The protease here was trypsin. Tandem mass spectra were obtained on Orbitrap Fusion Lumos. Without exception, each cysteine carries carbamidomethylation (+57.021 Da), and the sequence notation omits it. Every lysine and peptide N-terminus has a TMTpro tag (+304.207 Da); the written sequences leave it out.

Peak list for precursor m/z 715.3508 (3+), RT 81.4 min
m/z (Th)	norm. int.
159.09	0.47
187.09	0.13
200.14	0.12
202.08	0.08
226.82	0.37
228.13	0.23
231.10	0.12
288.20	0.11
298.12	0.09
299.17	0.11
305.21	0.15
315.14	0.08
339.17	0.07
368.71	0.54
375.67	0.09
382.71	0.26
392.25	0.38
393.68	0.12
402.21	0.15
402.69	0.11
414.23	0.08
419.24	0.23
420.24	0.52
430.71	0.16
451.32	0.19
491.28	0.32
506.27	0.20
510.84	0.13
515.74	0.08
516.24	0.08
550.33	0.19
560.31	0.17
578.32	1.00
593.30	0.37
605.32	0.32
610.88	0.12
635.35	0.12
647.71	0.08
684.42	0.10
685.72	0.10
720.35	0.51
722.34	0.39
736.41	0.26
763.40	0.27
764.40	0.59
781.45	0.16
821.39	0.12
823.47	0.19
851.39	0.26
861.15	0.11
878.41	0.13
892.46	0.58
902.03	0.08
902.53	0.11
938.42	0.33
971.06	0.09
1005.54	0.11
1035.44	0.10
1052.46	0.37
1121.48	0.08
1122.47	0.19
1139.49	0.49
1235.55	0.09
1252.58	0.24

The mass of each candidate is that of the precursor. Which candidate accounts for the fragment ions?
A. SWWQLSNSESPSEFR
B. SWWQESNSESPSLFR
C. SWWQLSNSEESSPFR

C, that is, SWWQLSNSEESSPFR.

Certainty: 99%
Identified fragments: 159.09 = imm(W); 202.08 = int SN; 305.21 = cleaved tag; 315.14 = int WQ; 392.25 = b1; 402.21 = y3-NH3; 419.24 = y3; 506.27 = y4; 550.33 = a2; 560.31 = b2-H2O; 578.32 = b2; 593.30 = y5; 722.34 = y6; 736.41 = a3; 764.40 = b3; 851.39 = y7; 892.46 = b4; 938.42 = y8; 1005.54 = b5; 1035.44 = y9-NH3; 1052.46 = y9; 1121.48 = y10-H2O; 1122.47 = y10-NH3; 1139.49 = y10; 1235.55 = y11-NH3; 1252.58 = y11
Likely also present: DANDTGSTEVQVALLTAQINHLQGHFAEHKK (6+, m/z 715.06): 451.32 = y1; 491.28 = b2; 605.32 = b3; 720.35 = b4; 821.39 = b5; 878.41 = b6